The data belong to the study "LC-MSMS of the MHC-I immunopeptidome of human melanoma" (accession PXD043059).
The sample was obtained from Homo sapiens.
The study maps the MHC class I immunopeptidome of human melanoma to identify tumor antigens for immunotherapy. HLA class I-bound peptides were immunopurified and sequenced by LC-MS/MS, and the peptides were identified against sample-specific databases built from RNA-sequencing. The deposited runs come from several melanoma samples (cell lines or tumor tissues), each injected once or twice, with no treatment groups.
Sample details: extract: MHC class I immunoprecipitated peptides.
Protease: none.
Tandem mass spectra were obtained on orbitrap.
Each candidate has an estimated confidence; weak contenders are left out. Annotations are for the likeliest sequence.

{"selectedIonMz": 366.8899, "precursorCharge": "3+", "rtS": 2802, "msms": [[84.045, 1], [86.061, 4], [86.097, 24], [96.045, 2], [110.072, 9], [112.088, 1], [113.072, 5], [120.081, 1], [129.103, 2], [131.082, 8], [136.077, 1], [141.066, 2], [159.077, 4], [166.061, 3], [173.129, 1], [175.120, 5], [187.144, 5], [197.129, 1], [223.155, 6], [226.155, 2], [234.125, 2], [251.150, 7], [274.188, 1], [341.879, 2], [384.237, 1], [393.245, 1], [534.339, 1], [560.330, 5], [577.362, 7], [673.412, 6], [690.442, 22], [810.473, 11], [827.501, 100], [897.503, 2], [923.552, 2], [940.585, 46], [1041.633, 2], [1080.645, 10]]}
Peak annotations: 175.120: y1 +R; 274.188: y2 +V; 577.362: y4 +FR; 690.442: y5 +I; 827.501: y6 +H; 940.585: y7 +I; 1041.633: y8 +T; 159.077: b2 +GT; 560.330: y4-NH3; 673.412: y5-NH3; 810.473: y6-NH3; 923.552: y7-NH3; 141.066: b2-H2O; 131.082: a2; 223.155: IH-CO internal; 251.150: IH internal; 86.097: imm. L/I; 110.072: imm. H; 112.088: imm. R-NH3; 120.081: imm. F
Peptide: GTIHIFRVR (prob. 99%)
Mass error: +1.9 ppm; Matched intensity: 86%; Bond coverage: 7 of 8; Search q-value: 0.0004; From protein: E3 ubiquitin-protein ligase TRIM56 (TRIM56, Q9BRZ2); Position in protein: 743-751; Taxon: Homo sapiens; Measured neutral mass: 1097.648 Da